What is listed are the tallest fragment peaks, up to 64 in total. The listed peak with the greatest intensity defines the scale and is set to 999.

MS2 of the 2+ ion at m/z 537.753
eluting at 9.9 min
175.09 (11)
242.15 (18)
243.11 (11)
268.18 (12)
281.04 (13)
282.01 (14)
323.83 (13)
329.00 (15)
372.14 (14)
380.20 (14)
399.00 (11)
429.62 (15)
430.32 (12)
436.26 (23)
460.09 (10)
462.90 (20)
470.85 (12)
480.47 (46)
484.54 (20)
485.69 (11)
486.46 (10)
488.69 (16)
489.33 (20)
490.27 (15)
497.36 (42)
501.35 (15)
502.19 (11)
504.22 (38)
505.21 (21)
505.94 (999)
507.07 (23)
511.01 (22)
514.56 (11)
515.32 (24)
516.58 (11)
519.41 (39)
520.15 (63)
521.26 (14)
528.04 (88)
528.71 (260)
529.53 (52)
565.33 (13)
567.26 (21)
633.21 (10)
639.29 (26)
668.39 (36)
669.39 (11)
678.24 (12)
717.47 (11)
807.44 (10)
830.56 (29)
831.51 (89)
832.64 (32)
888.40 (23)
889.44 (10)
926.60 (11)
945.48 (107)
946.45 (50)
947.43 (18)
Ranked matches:
- (-17.03)-QREIEM(+15.99)NR (prob. 99%)
Molecular formula: C42H71N15O16S; Share of listed intensity explained: 16%; Bond coverage: 1 of 7; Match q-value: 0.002; Species: Homo sapiens
Peak annotations:
mz,ion
436.26,y3
528.71,precursor-H2O^2+
639.29,b5
945.48,y7-H2O

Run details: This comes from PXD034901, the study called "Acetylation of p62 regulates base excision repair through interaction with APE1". Species sampled: Homo sapiens. Peptides were generated by digestion with trypsin. MS2 spectra: CID, acquired on LTQ Orbitrap Elite. The fragment scans are low resolution (about ±0.5 m/z).